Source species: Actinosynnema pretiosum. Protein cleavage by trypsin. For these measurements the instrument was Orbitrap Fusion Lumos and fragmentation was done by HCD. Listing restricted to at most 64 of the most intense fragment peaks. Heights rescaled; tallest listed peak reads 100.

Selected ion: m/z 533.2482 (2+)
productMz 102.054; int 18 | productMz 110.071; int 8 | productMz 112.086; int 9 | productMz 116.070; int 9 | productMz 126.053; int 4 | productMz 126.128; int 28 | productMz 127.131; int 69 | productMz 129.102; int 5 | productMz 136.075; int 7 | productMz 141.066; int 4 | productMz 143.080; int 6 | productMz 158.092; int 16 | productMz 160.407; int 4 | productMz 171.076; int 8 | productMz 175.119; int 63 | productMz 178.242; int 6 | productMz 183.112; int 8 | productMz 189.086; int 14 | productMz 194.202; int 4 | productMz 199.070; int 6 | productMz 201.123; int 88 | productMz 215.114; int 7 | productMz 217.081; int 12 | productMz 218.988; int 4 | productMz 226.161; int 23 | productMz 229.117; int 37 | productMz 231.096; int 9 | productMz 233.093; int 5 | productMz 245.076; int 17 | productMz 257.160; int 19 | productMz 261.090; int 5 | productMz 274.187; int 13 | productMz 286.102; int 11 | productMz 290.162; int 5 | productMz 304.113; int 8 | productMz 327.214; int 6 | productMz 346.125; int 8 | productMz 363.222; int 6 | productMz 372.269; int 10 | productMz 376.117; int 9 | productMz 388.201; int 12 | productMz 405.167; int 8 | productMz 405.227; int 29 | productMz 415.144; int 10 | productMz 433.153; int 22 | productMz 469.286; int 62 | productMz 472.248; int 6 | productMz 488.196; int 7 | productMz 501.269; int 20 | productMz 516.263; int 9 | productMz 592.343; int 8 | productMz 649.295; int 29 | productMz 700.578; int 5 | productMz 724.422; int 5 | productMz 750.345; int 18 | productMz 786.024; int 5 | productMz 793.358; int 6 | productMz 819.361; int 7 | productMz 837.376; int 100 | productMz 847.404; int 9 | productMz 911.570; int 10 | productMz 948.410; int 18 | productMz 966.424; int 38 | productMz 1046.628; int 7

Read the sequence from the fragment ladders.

The precursor appears at m/z 533.2482 with charge 2+; its neutral mass is 1064.482 Da.

y ladder, starting at 19.018 for water plus a proton, read from the C-terminus:
y1 175.119: +156.101 = R
y2 274.187: +99.068 = V
y3 405.227: +131.040 = M
y5 649.295: +244.068 = a mass that would fit D + E
y6 750.345: +101.050 = T
y7 837.376: +87.031 = S
y8 966.424: +129.048 = E
Taking the last y ion from MH+ leaves 99.07 = V

So far the sequence reads VEST[244.068]MVR, with masses in place of the unread parts.

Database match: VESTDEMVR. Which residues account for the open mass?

DE accounts for the 244.068 gap (calc. 244.070).
Peptide mass: 1064.481 Da (calculated).

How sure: 0.99
Assignments: 102.054 imm. E; 112.086 imm. R-NH3; 158.092 y1-NH3; 171.076 internal ST-H2O; 175.119 y1; 189.086 internal ST; 199.070 internal ES-H2O; 201.123 a2; 217.081 internal ES; 229.117 b2; 233.093 internal EM-CO; 245.076 internal DE; 257.160 y2-NH3; 261.090 internal EM; 274.187 y2; 286.102 internal STD-H2O; 304.113 internal STD; 346.125 internal TDE; 376.117 internal DEM; 388.201 y3-NH3; 405.227 y3; 433.153 internal ESTD; 516.263 y4-H2O; 649.295 y5; 750.345 y6; 819.361 y7-H2O; 837.376 y7; 948.410 y8-H2O; 966.424 y8